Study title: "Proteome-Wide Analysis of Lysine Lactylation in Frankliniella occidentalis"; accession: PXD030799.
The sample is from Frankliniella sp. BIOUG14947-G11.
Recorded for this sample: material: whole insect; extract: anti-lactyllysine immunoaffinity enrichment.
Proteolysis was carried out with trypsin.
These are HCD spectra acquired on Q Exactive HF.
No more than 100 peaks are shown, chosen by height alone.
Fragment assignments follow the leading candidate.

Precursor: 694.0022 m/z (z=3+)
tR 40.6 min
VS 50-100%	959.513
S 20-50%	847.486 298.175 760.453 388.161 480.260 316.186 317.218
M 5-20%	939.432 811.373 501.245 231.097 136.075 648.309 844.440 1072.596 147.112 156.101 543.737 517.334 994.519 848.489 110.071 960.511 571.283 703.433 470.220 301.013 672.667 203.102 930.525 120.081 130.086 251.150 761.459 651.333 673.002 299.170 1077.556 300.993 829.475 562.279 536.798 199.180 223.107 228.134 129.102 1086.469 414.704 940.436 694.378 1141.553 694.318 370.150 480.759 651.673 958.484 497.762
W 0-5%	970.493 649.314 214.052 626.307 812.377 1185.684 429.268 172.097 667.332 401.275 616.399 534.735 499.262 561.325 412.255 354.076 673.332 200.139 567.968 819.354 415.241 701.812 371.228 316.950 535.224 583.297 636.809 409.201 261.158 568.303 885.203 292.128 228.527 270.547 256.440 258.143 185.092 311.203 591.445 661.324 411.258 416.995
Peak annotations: 147.112 is y1 +K, 317.218 is y3 +GL, 388.161 is b3 +SYH, 501.245 is b4 +I, 648.309 is b5 +F, 811.373 is b6 +Y, 939.432 is b7 +Q, 470.220 is b7²⁺, 1086.469 is b8 +M(ox), 543.737 is b8²⁺, 129.102 is y1-H2O, 130.086 is y1-NH3, 370.150 is b3-H2O, 534.735 is b8-H2O²⁺, 535.224 is b8-NH3²⁺, 223.107 is a2, 371.228 is int. VK(hib)G, 110.071 is immonium H, 120.081 is immonium F, 136.075 is immonium Y, 649.314 is b5 iso1, 812.377 is b6 iso1, 940.436 is b7 iso1
Candidate: SYHIFYQM(ox)MSGSVK(hib)GLK with an M+2 precursor
Assignment confidence: 90%
Other contenders: nothing close
PTMs: oxidation on M8 and hydroxyisobutyrylation on K14 | Chemical formula: C94H144N22O27S2 | Calculated mass: 2077.0013 Da | Neutral mass: 2078.985 Da (M+2 peak) | Residues the ladder does not order: S1-H3, M9-K14, G15-L16